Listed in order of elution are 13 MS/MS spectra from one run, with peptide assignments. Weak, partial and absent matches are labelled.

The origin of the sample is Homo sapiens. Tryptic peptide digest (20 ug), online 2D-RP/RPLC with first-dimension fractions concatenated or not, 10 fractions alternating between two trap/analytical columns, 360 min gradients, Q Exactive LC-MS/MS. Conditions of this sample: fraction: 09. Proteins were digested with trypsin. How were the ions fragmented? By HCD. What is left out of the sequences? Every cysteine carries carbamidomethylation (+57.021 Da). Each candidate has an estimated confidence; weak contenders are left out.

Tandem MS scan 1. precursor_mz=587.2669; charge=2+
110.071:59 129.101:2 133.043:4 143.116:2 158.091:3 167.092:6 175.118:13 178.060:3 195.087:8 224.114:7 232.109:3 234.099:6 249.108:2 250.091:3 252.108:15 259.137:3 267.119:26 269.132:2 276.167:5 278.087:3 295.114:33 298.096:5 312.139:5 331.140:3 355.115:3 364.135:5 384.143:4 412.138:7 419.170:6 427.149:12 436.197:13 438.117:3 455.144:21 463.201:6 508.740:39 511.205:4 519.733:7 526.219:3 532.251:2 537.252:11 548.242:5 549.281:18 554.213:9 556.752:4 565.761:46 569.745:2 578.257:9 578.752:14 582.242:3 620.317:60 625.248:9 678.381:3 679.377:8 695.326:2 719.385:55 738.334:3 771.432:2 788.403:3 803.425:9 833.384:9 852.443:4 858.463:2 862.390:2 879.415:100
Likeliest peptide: [Carbamyl]-GGHCVALCTR
Certainty: confident
Other contenders: none found
Modified residues: carbamylation on the N-terminus | Precursor mass error: +1.1 ppm | Protein: Bone marrow proteoglycan (PRG2, P13727)
Peak assignments: [(175.118, "y1 +R"), (276.167, "y2 +T"), (436.197, "y3 +C"), (549.281, "y4 +L"), (620.317, "y5 +A"), (719.385, "y6 +V"), (879.415, "y7 +C"), (508.740, "y8(2+) +H"), (537.252, "y9(2+) +G"), (295.114, "b3 +[Carbamyl]-GGH"), (455.144, "b4 +C"), (554.213, "b5 +V"), (625.248, "b6 +A"), (738.334, "b7 +L"), (158.091, "y1-NH3"), (259.137, "y2-NH3"), (419.170, "y3-NH3"), (532.251, "y4-NH3"), (862.390, "y7-NH3"), (267.119, "a3"), (427.149, "a4"), (526.219, "a5"), (578.257, "precursor-H2O(2+)"), (578.752, "precursor-NH3(2+)"), (167.092, "GH-CO internal"), (195.087, "GH internal"), (298.096, "HC internal"), (331.140, "CVA internal"), (355.115, "GHC internal"), (110.071, "H immonium"), (133.043, "C(cam) immonium")]

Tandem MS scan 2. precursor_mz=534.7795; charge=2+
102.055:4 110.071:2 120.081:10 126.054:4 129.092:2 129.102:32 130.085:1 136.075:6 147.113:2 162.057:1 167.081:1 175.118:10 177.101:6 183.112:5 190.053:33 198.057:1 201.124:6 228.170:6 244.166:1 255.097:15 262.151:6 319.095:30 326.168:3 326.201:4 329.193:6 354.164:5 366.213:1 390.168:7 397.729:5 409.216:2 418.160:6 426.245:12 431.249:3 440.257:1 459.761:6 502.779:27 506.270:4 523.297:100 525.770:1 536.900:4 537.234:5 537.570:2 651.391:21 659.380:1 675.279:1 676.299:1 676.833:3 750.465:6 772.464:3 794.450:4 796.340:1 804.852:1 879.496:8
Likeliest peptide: [Acetyl]-M[Oxidation]EVKPPPGR
Certainty: confident
Other contenders: none found
Modified residues: acetylation on the N-terminus and oxidation on M1 | Precursor mass error: +1.0 ppm | Protein: Heterogeneous nuclear ribonucleoprotein A3 (HNRNPA3, P51991)
Peak assignments: [(175.118, "y1 +R"), (329.193, "y3 +PG"), (426.245, "y4 +P"), (523.297, "y5 +P"), (262.151, "y5(2+)"), (651.391, "y6 +K"), (326.201, "y6(2+)"), (750.465, "y7 +V"), (879.496, "y8 +E"), (440.257, "y8(2+)"), (190.053, "b1 +[Acetyl]-M[Oxidation]"), (319.095, "b2 +E"), (418.160, "b3 +V"), (409.216, "y4-NH3"), (506.270, "y5-NH3"), (431.249, "y8-H2O(2+)"), (255.097, "b2-CH4SO"), (354.164, "b3-CH4SO"), (162.057, "a1"), (390.168, "a3"), (502.779, "precursor-CH4SO(2+)"), (525.770, "precursor-H2O(2+)"), (228.170, "VK internal"), (102.055, "E immonium")]

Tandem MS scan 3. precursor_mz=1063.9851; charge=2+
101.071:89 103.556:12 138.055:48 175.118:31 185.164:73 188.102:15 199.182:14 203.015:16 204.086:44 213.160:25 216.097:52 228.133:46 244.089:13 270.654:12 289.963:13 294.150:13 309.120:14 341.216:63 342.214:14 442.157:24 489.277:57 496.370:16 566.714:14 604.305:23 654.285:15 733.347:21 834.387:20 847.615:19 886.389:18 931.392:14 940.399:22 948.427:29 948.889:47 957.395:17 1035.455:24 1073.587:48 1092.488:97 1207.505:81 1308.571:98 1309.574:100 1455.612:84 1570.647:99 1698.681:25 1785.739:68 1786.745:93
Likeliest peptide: IVQSQDFTDGSNTEDSNLR picked at isotope +1
Certainty: fairly confident
Other contenders: none found
Modified residues: none | Protein: Early estrogen-induced gene 1 protein (EEIG1, Q5T9C2)
Peak assignments: [(175.118, "y1 +R"), (489.277, "y4 +SNL"), (604.305, "y5 +D"), (733.347, "y6 +E"), (834.387, "y7 +T"), (948.427, "y8 +N"), (1035.455, "y9 +S"), (1092.488, "y10 +G"), (1207.505, "y11 +D"), (1308.571, "y12 +T"), (1455.612, "y13 +F"), (1570.647, "y14 +D"), (1698.681, "y15 +Q"), (1785.739, "y16 +S"), (957.395, "y17(2+) +Q"), (213.160, "b2 +IV"), (341.216, "b3 +Q"), (931.392, "y8-NH3"), (948.889, "y17-NH3(2+)"), (185.164, "a2"), (188.102, "QS-CO internal"), (216.097, "QS internal"), (228.133, "VQ internal"), (244.089, "QD internal"), (101.071, "Q immonium"), (1309.574, "y12+i"), (1786.745, "y16+i")]

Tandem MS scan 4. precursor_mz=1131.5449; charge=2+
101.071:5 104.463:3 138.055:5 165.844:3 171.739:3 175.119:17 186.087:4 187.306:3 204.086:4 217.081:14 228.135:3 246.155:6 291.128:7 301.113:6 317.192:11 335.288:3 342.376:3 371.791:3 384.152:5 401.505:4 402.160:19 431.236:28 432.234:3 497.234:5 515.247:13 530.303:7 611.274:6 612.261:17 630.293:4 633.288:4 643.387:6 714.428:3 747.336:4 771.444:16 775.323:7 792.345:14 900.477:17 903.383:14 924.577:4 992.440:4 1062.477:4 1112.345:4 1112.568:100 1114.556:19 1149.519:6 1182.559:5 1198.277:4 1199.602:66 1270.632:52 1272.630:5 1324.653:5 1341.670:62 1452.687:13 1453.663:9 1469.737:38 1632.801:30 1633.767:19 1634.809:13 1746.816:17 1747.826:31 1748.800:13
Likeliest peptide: TDGQLNYQAASPDEGALVNAAR picked at isotope +1
Certainty: fairly confident
Other contenders: none found
Modified residues: none | Protein: Phospholipid-transporting ATPase IC (ATP8B1, O43520)
Peak assignments: [(175.119, "y1 +R"), (246.155, "y2 +A"), (317.192, "y3 +A"), (431.236, "y4 +N"), (530.303, "y5 +V"), (643.387, "y6 +L"), (714.428, "y7 +A"), (771.444, "y8 +G"), (900.477, "y9 +E"), (1112.568, "y11 +PD"), (1199.602, "y12 +S"), (1270.632, "y13 +A"), (1341.670, "y14 +A"), (1469.737, "y15 +Q"), (1632.801, "y16 +Y"), (1746.816, "y17 +N"), (217.081, "b2 +TD"), (402.160, "b4 +GQ"), (515.247, "b5 +L"), (792.345, "b7 +NY"), (1062.477, "b10 +QAA"), (1149.519, "b11 +S"), (1182.559, "y12-NH3"), (1324.653, "y14-NH3"), (1452.687, "y15-NH3"), (384.152, "b4-H2O"), (497.234, "b5-H2O"), (611.274, "b6-H2O"), (612.261, "b6-NH3"), (775.323, "b7-NH3"), (903.383, "b8-NH3"), (186.087, "GQ internal"), (228.135, "LN internal"), (301.113, "DGQ internal"), (101.071, "Q immonium"), (1747.826, "y17+i")]

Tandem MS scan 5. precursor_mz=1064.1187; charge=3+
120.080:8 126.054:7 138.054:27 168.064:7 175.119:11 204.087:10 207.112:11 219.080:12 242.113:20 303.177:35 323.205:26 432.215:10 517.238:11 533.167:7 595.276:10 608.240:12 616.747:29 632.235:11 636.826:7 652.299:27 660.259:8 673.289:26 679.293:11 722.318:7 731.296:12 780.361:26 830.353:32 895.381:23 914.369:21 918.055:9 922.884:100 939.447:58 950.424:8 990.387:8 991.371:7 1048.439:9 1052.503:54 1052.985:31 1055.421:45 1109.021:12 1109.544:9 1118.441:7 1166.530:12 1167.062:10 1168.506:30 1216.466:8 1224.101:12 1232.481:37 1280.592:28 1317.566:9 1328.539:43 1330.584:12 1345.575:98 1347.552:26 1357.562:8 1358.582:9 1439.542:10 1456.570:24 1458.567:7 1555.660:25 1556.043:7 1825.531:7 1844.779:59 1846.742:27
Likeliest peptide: SFCGAHAVCQNLPGSFQCLCDQGYEGAR picked at isotope +1
Certainty: fairly confident
Other contenders: none found
Modified residues: only the fixed ones | Protein: Latent-transforming growth factor beta-binding protein 4 (LTBP4, Q8N2S1)
Peak assignments: [(175.119, "y1 +R"), (303.177, "y3 +GA"), (432.215, "y4 +E"), (595.276, "y5 +Y"), (652.299, "y6 +G"), (780.361, "y7 +Q"), (895.381, "y8 +D"), (1055.421, "y9 +C"), (1168.506, "y10 +L"), (1328.539, "y11 +C"), (1456.570, "y12 +Q"), (1844.779, "y16"), (922.884, "y16(2+)"), (660.259, "b6"), (731.296, "b7 +A"), (830.353, "b8 +V"), (990.387, "b9 +C"), (1118.441, "b10 +Q"), (1232.481, "b11 +N"), (616.747, "b11(2+)"), (1345.575, "b12 +L"), (673.289, "b12(2+)"), (1439.542, "y12-NH3"), (914.369, "y16-NH3(2+)"), (608.240, "b11-NH3(2+)"), (207.112, "a2"), (242.113, "PGS internal"), (517.238, "PGSFQ internal"), (120.080, "F immonium")]

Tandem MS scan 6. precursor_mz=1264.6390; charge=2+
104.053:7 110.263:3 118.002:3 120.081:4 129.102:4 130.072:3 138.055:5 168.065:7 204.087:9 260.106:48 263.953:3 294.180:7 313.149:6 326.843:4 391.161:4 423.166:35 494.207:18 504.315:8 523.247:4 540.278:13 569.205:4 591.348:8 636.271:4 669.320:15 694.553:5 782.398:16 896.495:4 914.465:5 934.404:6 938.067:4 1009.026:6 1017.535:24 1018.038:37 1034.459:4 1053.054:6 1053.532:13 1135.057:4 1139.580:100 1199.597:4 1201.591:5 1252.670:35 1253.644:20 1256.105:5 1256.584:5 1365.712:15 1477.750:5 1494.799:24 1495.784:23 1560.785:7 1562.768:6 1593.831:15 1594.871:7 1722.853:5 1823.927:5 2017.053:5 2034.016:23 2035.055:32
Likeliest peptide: MQYAPNTQVEILPQGHESPIFK picked at isotope +1
Certainty: fairly confident
Other contenders: none found
Modified residues: none | Protein: Macrophage-capping protein (CAPG, P40121)
Peak assignments: [(294.180, "y2 +FK"), (504.315, "y4 +PI"), (591.348, "y5 +S"), (914.465, "y8 +GHE"), (1139.580, "y10 +PQ"), (1252.670, "y11 +L"), (1494.799, "y13 +EI"), (1017.535, "y18(2+)"), (1053.054, "y19(2+) +A"), (260.106, "b2 +MQ"), (423.166, "b3 +Y"), (494.207, "b4 +A"), (934.404, "b8"), (129.102, "y1-H2O"), (1477.750, "y13-NH3"), (2017.053, "y18-NH3"), (1009.026, "y18-NH3(2+)"), (313.149, "PNT internal"), (540.278, "PNTQV internal"), (636.271, "PQGHES internal"), (669.320, "PNTQVE internal"), (104.053, "M immonium"), (120.081, "F immonium"), (1018.038, "y18(2+)+i")]

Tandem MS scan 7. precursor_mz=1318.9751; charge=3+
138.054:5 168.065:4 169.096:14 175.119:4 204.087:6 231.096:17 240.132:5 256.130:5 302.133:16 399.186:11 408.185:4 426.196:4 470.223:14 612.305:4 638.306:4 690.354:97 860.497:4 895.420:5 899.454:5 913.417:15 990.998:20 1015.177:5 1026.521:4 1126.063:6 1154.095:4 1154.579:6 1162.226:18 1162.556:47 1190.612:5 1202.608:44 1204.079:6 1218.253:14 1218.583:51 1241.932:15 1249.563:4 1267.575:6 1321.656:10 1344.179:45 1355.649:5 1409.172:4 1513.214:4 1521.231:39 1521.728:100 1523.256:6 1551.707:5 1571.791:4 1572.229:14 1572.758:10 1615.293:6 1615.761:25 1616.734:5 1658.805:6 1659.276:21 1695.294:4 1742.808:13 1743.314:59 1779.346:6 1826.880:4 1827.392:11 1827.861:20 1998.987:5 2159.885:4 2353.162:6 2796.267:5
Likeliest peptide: TEAPAPASSTPQEPWPGPTAPSPTSRPPWAVDPAFAER picked at isotope +1
Certainty: fairly confident
Other contenders: none found
Modified residues: none | Protein: PDZ and LIM domain protein 7 (PDLIM7, Q9NR12)
Peak assignments: [(175.119, "y1 +R"), (690.354, "y6"), (1355.649, "y12"), (990.998, "y18(2+)"), (1026.521, "y19(2+) +A"), (1154.095, "y22(2+) +GPT"), (1202.608, "y23(2+) +P"), (1344.179, "y25(2+) +PW"), (1521.231, "y28(2+) +PQE"), (1571.791, "y29(2+) +T"), (1615.293, "y30(2+) +S"), (1658.805, "y31(2+) +S"), (1826.880, "y35(2+)"), (231.096, "b2 +TE"), (302.133, "b3 +A"), (399.186, "b4 +P"), (470.223, "b5 +A"), (638.306, "b7 +PA"), (913.417, "b10 +SST"), (1267.575, "b13 +PQE"), (895.420, "b10-H2O"), (1249.563, "b13-H2O"), (240.132, "APA internal"), (256.130, "PAS internal"), (1521.728, "y28(2+)+i"), (1827.392, "y35(2+)+i")]

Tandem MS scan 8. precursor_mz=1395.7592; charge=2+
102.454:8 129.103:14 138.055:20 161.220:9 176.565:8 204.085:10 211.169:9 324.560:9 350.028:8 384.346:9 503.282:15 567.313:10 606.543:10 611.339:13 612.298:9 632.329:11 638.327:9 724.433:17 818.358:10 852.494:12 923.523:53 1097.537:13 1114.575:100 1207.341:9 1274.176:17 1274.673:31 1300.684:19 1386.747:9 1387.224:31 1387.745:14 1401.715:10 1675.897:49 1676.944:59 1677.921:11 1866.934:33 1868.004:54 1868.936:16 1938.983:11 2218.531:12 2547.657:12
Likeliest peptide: GGKPGLTIQAPQLEVSVPSANIEGLEGK picked at isotope +1
Certainty: fairly confident
Other contenders: GGKPGLTIQAPQ[Deamidated]LEVSVPSANIEGLEGK (doubtful)
Modified residues: none | Protein: Neuroblast differentiation-associated protein AHNAK (AHNAK, Q09666)
Peak assignments for the first candidate: [(503.282, "y5"), (632.329, "y6 +E"), (1114.575, "y11"), (1300.684, "y13 +SV"), (1274.176, "y25(2+)"), (611.339, "b7"), (724.433, "b8 +I"), (852.494, "b9 +Q"), (923.523, "b10 +A"), (129.103, "y1-H2O"), (1097.537, "y11-NH3"), (1386.747, "precursor-NH3(2+)"), (567.313, "PQLEV internal"), (612.298, "PSANIE internal"), (1274.673, "y25(2+)+i")]

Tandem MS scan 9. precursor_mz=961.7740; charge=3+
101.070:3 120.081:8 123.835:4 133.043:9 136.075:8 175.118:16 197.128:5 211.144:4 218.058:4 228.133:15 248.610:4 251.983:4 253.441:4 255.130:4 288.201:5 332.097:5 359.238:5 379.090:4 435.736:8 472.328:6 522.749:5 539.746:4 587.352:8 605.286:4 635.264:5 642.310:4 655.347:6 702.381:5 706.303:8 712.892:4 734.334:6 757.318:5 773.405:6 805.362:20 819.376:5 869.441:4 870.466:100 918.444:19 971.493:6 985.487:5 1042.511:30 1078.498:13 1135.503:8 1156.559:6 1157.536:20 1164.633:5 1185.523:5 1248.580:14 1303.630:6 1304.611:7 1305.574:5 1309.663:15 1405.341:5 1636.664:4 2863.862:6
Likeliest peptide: VPSSYAEALCGLCGNFN[Deamidated]GDPADDLALR
Certainty: leaning
Other contenders: VPSSYAEALCGLCGNFNGDPADDLALR picked at isotope +1 (doubtful)
Protein: IgGFc-binding protein (FCGBP, Q9Y6R7)
Peak assignments for the first candidate: [(175.118, "y1 +R"), (288.201, "y2 +L"), (359.238, "y3 +A"), (472.328, "y4 +L"), (587.352, "y5 +D"), (702.381, "y6 +D"), (773.405, "y7 +A"), (870.466, "y8 +P"), (435.736, "y8(2+)"), (985.487, "y9 +D"), (1042.511, "y10 +G"), (1157.536, "y11 +N[Deamidated]"), (1304.611, "y12 +F"), (197.128, "b2 +VP"), (605.286, "b6"), (734.334, "b7 +E"), (805.362, "b8 +A"), (918.444, "b9 +L"), (1078.498, "b10 +C"), (1135.503, "b11 +G"), (1248.580, "b12 +L"), (218.058, "CG internal"), (635.264, "PSSYAE internal"), (120.081, "F immonium"), (133.043, "C(cam) immonium"), (136.075, "Y immonium")]

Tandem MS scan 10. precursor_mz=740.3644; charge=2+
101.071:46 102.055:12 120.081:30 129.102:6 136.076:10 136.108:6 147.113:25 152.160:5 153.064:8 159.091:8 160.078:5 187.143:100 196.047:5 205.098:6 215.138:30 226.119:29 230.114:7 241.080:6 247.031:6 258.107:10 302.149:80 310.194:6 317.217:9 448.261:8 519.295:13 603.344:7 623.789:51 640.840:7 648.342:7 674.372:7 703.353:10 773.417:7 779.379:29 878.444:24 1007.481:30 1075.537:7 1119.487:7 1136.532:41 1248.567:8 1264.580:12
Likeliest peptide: TLQEEVMEAMGIK picked at isotope +1
Certainty: fairly confident
Other contenders: none found
Modified residues: none | Protein: Large ribosomal subunit protein uL24m (MRPL24, Q96A35)
Peak assignments: [(147.113, "y1 +K"), (317.217, "y3 +GI"), (448.261, "y4 +M"), (519.295, "y5 +A"), (648.342, "y6 +E"), (779.379, "y7 +M"), (878.444, "y8 +V"), (1007.481, "y9 +E"), (1136.532, "y10 +E"), (1264.580, "y11 +Q"), (215.138, "b2 +TL"), (129.102, "y1-H2O"), (623.789, "y11-H2O(2+)"), (187.143, "a2"), (230.114, "QE-CO internal"), (258.107, "QE internal"), (101.071, "Q immonium"), (102.055, "E immonium")]

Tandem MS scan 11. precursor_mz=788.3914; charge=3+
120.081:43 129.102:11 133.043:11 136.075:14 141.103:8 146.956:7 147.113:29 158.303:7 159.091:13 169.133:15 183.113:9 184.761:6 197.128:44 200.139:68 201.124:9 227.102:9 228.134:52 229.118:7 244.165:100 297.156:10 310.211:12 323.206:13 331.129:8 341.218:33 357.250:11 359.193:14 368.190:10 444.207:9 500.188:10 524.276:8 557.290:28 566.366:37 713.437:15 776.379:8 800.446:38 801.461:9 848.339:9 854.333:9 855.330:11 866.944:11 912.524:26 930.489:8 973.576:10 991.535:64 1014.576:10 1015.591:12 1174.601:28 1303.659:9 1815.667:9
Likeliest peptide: NLITDICTEQCTLSDQLLPK picked at isotope +1
Certainty: leaning
Other contenders: NLITDICTEQ[Deamidated]CTLSDQLLPK (doubtful)
Protein: Nck-associated protein 1 (NCKAP1, Q9Y2A7)
Peak assignments for the first candidate: [(147.113, "y1 +K"), (244.165, "y2 +P"), (357.250, "y3 +L"), (800.446, "y7"), (1014.576, "y9 +TL"), (1174.601, "y10 +C"), (228.134, "b2 +NL"), (341.218, "b3 +I"), (557.290, "b5 +TD"), (129.102, "y1-H2O"), (323.206, "b3-H2O"), (200.139, "a2"), (183.113, "LS-H2O internal"), (201.124, "LS internal"), (229.118, "DI internal"), (444.207, "LSDQ internal"), (133.043, "C(cam) immonium")]

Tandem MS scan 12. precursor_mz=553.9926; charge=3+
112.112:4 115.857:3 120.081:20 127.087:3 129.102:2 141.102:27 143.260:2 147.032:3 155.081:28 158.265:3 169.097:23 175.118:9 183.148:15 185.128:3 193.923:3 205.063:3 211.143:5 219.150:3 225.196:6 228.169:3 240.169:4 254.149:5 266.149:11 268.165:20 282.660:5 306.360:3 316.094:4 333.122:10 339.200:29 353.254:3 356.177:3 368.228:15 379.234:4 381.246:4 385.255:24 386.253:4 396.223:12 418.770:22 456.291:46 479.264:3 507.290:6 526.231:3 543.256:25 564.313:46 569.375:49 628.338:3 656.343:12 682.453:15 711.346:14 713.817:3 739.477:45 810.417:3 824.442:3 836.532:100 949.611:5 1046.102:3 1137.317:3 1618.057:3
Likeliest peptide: [Acetyl]-AAPLQGMLPGLLAPLR
Certainty: confident
Other contenders: none found
Modified residues: acetylation on the N-terminus | Precursor mass error: +1.1 ppm | Protein: Collagen alpha-3(VI) chain (COL6A3, P12111)
Peak assignments: [(175.118, "y1 +R"), (385.255, "y3 +PL"), (456.291, "y4 +A"), (569.375, "y5 +L"), (682.453, "y6 +L"), (739.477, "y7 +G"), (836.532, "y8 +P"), (418.770, "y8(2+)"), (949.611, "y9 +L"), (711.346, "b7"), (368.228, "y3-NH3"), (254.149, "a3"), (127.087, "PG-CO internal"), (141.102, "AP-CO internal"), (155.081, "PG internal"), (169.097, "AP internal"), (183.148, "PL-CO internal"), (185.128, "LA internal"), (211.143, "PL internal"), (268.165, "LPG internal"), (339.200, "PLQ internal"), (381.246, "LPGL internal"), (396.223, "PLQG internal")]

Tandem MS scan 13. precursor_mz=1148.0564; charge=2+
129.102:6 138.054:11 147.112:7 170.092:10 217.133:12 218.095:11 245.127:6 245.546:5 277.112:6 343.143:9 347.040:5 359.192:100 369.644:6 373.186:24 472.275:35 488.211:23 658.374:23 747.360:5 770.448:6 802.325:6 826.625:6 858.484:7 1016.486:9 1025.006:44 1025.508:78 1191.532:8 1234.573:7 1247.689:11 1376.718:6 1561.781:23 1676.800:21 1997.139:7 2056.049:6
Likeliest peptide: NMPFQDGQEFELSISVLPDK picked at isotope +1
Certainty: fairly confident
Other contenders: none found
Modified residues: none | Protein: Galectin-10 (CLC, Q05315)
Peak assignments: [(147.112, "y1 +K"), (359.192, "y3 +PD"), (472.275, "y4 +L"), (658.374, "y6 +SV"), (858.484, "y8 +SI"), (1247.689, "y11 +FEL"), (1376.718, "y12 +E"), (1561.781, "y14 +GQ"), (1025.006, "y18(2+)"), (343.143, "b3 +NMP"), (129.102, "y1-H2O"), (1016.486, "y18-NH3(2+)"), (218.095, "a2"), (217.133, "PF-CO internal"), (245.127, "PF internal"), (373.186, "PFQ internal"), (488.211, "PFQD internal"), (1025.508, "y18(2+)+i")]